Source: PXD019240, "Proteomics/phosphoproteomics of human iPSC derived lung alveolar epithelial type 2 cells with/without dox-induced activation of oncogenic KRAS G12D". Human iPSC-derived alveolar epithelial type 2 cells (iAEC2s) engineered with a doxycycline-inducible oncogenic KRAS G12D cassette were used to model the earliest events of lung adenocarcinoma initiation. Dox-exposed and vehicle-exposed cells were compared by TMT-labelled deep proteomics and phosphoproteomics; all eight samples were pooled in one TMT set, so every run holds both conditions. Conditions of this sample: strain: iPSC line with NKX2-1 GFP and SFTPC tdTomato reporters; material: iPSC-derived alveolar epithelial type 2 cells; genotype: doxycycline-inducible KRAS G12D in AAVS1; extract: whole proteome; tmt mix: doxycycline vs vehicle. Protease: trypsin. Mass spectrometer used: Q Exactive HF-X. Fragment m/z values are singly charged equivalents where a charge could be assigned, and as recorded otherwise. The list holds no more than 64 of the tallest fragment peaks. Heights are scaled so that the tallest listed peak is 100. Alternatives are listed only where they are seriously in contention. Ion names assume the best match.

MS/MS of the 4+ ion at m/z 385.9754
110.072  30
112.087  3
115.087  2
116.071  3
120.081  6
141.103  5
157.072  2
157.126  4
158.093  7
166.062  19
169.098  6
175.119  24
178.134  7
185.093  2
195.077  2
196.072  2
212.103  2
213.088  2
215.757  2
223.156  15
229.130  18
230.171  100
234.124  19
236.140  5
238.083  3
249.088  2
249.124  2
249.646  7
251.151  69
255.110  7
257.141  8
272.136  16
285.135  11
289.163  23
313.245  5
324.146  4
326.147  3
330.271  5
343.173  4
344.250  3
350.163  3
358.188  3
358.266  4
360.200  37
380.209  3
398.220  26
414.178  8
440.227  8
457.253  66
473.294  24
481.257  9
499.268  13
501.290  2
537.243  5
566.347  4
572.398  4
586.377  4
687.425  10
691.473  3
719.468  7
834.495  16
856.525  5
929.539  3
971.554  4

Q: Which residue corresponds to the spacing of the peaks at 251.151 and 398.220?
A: The residue matching the gap of 147.069 is phenylalanine (F), residue mass 147.068.

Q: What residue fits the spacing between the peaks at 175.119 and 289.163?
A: Measured gap 114.044 versus residue mass 114.043: a match to asparagine (N).

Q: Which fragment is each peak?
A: 175.119 = y1, 289.163 = y2, 360.200 = y3, 457.253 = y4, 229.130 = y4++, 929.539 = y6, 251.151 = b2, 398.220 = b3, 499.268 = b4, 158.093 = y1-NH3, 272.136 = y2-NH3, 343.173 = y3-NH3, 440.227 = y4-NH3, 380.209 = b3-H2O, 481.257 = b4-H2O, 223.156 = a2, 141.103 = PA-CO internal, 169.098 = PA internal, 185.093 = DP-CO internal, 213.088 = DP internal, 249.124 = FT internal, 257.141 = HF-CO internal, 285.135 = HF internal, 473.294 = K[+229.1629]D internal, 572.398 = TIK[+229.1629] internal, 586.377 = IK[+229.1629]D internal, 687.425 = TIK[+229.1629]D internal, 719.468 = FTIK[+229.1629] internal, 110.072 = H immonium, 112.087 = R-NH3 immonium, 120.081 = F immonium, 230.171 = whole tag

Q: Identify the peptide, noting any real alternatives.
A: LHFTIK[+229.1629]DPANR (almost certain, 99%)

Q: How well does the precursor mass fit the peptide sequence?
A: The deviation from the calculated m/z of 385.9754 is 0.0 ppm.

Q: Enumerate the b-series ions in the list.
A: b2, b3 and b4.

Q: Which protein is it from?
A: Lysosomal alpha-glucosidase (GAA, P10253), residues 179 to 189.

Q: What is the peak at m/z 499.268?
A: Assignment for m/z 499.268: b4, i.e. the first 4 residues (LHFT), charge 1+.